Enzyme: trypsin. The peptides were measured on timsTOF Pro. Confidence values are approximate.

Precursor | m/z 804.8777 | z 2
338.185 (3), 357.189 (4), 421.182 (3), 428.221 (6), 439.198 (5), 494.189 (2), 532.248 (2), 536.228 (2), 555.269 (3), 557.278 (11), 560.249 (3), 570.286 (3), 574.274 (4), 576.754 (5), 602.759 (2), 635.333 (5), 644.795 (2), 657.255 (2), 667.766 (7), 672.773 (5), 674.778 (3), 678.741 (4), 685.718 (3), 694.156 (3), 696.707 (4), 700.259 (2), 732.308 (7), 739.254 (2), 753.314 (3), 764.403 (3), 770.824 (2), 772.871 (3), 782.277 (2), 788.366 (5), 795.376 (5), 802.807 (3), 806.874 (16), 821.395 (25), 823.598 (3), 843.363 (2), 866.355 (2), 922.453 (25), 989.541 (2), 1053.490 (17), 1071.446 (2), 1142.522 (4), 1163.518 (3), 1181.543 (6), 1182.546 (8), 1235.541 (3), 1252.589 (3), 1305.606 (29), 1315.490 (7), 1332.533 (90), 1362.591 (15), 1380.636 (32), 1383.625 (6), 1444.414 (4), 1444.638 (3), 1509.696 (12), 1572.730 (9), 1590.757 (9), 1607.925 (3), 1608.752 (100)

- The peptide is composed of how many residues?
  It has 15 residues.

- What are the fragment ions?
  635.333 y6; 821.395 y8; 922.453 y9; 1053.490 y10; 1181.543 y11; 1252.589 y12; 1380.636 y13; 1509.696 y14; 428.221 b4; 788.366 b7; 1163.518 y11-H2O; 1235.541 y12-NH3; 1444.638 b14-H2O; 1608.752 prec; 1182.546 y11 iso1

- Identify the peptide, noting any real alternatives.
  VEQAQMTGESTSVNK 0.99

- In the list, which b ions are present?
  b4 and b7.

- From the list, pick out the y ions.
  y6, y8, y9, y10, y11, y12, y13 and y14.